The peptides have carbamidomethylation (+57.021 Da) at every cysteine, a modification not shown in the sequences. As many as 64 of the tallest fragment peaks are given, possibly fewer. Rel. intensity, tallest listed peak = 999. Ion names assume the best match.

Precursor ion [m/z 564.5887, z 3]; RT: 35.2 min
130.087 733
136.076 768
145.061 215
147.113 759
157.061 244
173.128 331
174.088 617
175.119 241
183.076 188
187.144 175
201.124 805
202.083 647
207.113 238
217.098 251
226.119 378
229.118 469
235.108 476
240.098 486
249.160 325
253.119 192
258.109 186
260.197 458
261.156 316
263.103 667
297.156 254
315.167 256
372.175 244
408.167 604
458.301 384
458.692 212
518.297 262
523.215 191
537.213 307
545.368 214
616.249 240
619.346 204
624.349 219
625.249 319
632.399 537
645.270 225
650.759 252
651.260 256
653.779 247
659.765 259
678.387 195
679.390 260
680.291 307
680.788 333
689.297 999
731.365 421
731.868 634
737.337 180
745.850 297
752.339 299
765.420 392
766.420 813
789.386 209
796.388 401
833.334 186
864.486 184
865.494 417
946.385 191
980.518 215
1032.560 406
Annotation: 147.113 is y_1 | 261.156 is y_2 | 518.297 is y_5 | 619.346 is y_6 | 653.779 is y_11^2 | 689.297 is y_12^2 | 202.083 is b_2 | 315.167 is b_3 | 130.087 is y_1-17 | 731.365 is y_7-17 | 645.270 is y_11-17^2 | 680.291 is y_12-18^2 | 680.788 is y_12-17^2 | 297.156 is b_3-18 | 174.088 is a_2 | 136.076 is immonium Y
Candidate sequences: {"NSIAYLDEETGSLNK with a calcium ion in place of two protons (+37.947 Da); the site is not settled": "high, 90%"}
Source protein: Collagen alpha-2(I) chain (Col1a2, Q01149) | Location: 1280-1294 | Neutral mass: 1690.744 Da

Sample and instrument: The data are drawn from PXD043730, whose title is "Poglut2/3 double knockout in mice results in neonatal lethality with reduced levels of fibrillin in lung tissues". The sample analysed here came from Mus musculus. Cleaved with trypsin. Measured on Q Exactive (HCD).